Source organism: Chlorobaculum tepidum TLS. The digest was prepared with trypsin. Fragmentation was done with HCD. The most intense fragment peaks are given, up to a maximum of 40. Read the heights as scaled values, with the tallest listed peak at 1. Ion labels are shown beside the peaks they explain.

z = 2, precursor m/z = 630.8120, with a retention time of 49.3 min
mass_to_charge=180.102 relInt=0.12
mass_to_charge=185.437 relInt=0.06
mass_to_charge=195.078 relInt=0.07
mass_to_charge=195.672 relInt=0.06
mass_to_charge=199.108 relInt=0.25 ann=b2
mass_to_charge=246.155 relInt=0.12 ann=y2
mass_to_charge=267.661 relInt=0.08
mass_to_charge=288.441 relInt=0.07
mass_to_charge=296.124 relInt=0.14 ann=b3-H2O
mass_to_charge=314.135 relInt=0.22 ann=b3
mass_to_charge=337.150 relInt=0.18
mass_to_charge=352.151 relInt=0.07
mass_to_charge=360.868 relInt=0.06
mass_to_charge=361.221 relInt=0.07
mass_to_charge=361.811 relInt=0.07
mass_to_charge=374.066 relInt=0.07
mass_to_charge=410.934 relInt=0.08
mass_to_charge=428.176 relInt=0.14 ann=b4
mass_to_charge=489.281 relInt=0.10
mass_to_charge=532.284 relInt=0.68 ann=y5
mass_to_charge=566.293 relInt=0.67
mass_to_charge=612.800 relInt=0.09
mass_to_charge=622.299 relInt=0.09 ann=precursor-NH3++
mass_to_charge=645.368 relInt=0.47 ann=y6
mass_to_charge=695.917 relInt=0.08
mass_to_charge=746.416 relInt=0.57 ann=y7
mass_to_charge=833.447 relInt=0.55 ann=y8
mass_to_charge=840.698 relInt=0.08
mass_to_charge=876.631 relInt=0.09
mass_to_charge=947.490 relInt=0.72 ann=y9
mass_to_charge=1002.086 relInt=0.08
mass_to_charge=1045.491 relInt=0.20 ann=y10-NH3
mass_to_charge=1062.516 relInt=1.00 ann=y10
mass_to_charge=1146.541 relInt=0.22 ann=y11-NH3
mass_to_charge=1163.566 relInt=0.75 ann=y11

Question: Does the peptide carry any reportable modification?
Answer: No, none to report.

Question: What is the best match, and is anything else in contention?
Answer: {"PTDNSTLGQTAR": "99%"}